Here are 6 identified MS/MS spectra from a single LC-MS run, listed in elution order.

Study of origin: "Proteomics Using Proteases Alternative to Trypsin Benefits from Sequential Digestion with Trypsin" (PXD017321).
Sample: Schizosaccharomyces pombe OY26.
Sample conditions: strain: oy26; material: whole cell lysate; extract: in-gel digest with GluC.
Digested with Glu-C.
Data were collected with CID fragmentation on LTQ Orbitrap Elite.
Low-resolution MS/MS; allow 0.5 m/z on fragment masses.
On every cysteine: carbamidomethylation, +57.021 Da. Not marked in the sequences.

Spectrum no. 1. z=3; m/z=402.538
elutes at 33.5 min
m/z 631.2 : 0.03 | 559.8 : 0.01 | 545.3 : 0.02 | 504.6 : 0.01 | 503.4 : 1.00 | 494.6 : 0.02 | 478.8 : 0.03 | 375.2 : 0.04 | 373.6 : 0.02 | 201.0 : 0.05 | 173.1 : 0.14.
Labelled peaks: y3+ (375.2), y9++ (503.4), b2+ (201.0), a2+ (173.1)
Best candidate: SLGEKSNDVKE
Reliability: 0.90
Lower-ranked matches: nothing close
Protein: HMG box-containing protein C28F2.11 (SPBC28F2.11, Q9USU7) | Residues the ladder does not order: S1-L2, G3-D8, V9-E11

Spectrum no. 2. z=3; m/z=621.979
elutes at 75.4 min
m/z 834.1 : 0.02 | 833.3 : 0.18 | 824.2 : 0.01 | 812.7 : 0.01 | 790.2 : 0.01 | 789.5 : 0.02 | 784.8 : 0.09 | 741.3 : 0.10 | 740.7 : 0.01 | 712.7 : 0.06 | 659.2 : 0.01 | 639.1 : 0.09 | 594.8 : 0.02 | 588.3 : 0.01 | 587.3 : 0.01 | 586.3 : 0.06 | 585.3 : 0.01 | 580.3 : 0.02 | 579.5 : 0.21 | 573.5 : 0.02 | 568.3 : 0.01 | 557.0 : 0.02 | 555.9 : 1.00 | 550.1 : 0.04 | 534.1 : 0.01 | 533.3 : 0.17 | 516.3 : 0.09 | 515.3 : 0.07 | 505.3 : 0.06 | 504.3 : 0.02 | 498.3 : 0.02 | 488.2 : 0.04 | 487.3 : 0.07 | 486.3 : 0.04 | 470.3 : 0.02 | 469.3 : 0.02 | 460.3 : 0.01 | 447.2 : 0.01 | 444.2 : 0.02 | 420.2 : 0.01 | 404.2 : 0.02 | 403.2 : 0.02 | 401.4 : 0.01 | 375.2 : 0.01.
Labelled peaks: y12++ (639.1), y13++ (712.7), y14++ (741.3), y15++ (784.8), y16++ (833.3), y16+++ (555.9), y17+++ (579.5), y5-H2O+ (586.3), y5-H2O+ isotope (587.3)
Best candidate: GAAPSGFAPSFRGGFGRPQ
Reliability: 0.90
Lower-ranked matches: nothing close
Protein: Small ribosomal subunit protein eS10A (rps1001, O14112) | Residues the ladder does not order: G1-A2, A8-Q19

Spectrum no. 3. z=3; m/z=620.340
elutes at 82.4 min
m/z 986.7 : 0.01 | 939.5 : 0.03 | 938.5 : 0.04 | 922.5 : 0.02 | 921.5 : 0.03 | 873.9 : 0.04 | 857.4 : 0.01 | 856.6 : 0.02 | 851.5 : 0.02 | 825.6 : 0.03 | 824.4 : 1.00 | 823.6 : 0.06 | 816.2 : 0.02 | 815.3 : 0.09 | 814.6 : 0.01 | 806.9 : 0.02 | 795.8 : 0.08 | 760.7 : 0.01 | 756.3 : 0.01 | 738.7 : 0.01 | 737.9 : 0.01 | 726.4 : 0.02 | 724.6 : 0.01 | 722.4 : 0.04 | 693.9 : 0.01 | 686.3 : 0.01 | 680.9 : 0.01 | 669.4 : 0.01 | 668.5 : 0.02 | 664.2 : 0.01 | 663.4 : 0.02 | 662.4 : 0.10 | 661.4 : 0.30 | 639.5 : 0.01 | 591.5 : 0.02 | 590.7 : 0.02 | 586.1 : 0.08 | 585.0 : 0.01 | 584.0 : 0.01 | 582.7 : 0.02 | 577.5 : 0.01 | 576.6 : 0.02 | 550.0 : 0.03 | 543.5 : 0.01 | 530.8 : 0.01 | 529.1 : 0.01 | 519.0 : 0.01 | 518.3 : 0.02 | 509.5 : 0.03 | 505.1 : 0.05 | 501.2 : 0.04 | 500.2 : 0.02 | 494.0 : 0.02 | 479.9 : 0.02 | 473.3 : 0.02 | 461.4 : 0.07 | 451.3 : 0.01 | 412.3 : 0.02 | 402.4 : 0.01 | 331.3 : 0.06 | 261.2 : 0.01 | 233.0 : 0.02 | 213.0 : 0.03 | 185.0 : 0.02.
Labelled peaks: y5+ (661.4), y5++ (331.3), y6+ (824.4), y7+ (921.5), b2+ (213.0), b9+ (938.5), b10++ (518.3), y14-H2O++ or y14-NH3++ (815.3), y5+ isotope (662.4), y7+ isotope (922.5)
Best candidate: IVGPEKVQSPYPIRFE
Reliability: 0.99
Lower-ranked matches: nothing close
Protein: Riboflavin kinase (fmn1, O74866) | Residues the ladder does not order: I1-V2, G3-S9, P12-E16

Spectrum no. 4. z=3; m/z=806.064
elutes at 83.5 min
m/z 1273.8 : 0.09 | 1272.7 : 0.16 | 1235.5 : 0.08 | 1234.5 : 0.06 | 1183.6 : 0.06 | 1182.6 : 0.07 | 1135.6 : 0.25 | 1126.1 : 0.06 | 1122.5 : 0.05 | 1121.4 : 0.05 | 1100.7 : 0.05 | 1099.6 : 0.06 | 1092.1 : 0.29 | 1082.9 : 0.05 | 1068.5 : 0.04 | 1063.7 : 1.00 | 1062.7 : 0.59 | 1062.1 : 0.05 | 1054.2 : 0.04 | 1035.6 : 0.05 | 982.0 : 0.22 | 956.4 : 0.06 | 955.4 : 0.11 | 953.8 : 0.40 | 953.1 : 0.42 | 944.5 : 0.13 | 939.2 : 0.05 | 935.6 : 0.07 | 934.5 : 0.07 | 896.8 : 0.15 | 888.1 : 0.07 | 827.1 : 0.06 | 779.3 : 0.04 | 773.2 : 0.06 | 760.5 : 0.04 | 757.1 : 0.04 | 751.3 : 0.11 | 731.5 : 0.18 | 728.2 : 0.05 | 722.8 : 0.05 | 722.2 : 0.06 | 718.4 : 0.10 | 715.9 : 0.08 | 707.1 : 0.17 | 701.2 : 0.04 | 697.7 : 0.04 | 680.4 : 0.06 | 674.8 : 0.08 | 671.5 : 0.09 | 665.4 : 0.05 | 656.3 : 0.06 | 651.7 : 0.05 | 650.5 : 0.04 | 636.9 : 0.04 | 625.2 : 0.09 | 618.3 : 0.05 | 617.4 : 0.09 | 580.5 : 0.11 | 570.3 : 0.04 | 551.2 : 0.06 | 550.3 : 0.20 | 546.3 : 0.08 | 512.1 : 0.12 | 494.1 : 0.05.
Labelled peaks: y5+ (512.1), y6+ (625.2), y9+ (955.4), y10+ (1068.5), y11+ (1182.6), y20++ (1099.6), b10+ (1121.4), b11+ (1234.5), b12++ (674.8), b13++ (731.5), b16++ (896.8), b17++ (953.1), b19++ (1062.7), y9+ isotope (956.4), y11+ isotope (1183.6)
Best candidate: AM[Oxidation]SCTDKPTLINLKTTIGYGSE
Reliability: 0.90
Lower-ranked matches: nothing close
Protein: Probable transketolase (SPBC2G5.05, Q9URM2) | Residues the ladder does not order: A1-M2, S3-L10, K14-T16, G18-Y19, G20-E22

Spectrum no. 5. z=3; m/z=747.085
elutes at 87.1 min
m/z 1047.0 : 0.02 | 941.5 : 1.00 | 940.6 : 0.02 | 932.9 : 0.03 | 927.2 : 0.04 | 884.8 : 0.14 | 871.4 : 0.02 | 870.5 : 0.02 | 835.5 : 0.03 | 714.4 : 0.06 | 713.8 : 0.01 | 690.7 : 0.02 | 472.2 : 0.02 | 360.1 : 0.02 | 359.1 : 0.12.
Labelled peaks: y4+ (359.1), b14++ (835.5), b16++ (941.5), b15++ or y16++ (884.8), y4+ isotope (360.1)
Best candidate: [Acetyl]-TTVKRTVRLITDQNVLPGGE
Reliability: 0.90
Lower-ranked matches: nothing close
Protein: Transcription initiation factor TFIID subunit 14 (tfg3, O94436) | Residues the ladder does not order: T1-N14, V15-L16, P17-E20

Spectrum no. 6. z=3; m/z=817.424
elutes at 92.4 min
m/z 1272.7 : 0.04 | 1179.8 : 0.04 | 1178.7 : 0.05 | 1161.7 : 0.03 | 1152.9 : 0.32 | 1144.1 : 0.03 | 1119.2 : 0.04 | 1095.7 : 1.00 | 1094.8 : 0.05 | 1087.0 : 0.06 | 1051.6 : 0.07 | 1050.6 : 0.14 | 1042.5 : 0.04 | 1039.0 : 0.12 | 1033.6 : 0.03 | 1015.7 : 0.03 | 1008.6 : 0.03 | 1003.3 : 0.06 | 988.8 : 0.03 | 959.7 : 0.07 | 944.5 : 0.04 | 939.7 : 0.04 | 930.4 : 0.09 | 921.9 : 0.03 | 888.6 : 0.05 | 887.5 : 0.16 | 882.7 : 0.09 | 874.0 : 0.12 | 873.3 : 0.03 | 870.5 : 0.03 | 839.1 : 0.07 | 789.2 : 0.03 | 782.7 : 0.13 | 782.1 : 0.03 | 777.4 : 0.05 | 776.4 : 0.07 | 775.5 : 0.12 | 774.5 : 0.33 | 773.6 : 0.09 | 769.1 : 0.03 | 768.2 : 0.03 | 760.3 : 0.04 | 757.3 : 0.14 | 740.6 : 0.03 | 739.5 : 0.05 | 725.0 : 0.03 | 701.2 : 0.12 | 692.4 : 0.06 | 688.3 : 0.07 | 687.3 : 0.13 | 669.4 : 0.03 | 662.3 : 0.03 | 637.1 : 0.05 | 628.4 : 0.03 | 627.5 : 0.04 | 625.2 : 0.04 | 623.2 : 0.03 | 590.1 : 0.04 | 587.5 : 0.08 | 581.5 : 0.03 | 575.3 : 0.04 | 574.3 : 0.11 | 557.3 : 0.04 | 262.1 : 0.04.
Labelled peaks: y2+ (262.1), y5+ (574.3), y6+ (687.3), y7+ (774.5), y8+ (887.5), y9+ (1050.6), y10+ (1178.7), y18++ (1008.6), b6+ (662.3), b9+ (944.5), b11++ (587.5), b12+ (1272.7), b12++ (637.1), b13++ (701.2), b14++ (782.7), b15++ (839.1), b16++ (882.7), b19++ (1039.0), y5-NH3+ (557.3), y7-NH3+ (757.3), y8-NH3+ (870.5), y9-NH3+ (1033.6), b14-H2O++ (773.6), b17-H2O++ or b17-NH3++ (930.4), y5+ isotope (575.3), y6+ isotope (688.3), y7+ isotope (775.5), y8+ isotope (888.6), y9+ isotope (1051.6), y10+ isotope (1179.8)
Best candidate: VDGYVKNPANDVQYISIKALNE
Reliability: 0.99
Lower-ranked matches: nothing close
Protein: Eukaryotic translation initiation factor 3 subunit D (moe1, O94236) | Residues the ladder does not order: V1-Y4, V5-K6, N7-A9, N10-D11, K18-A19, N21-E22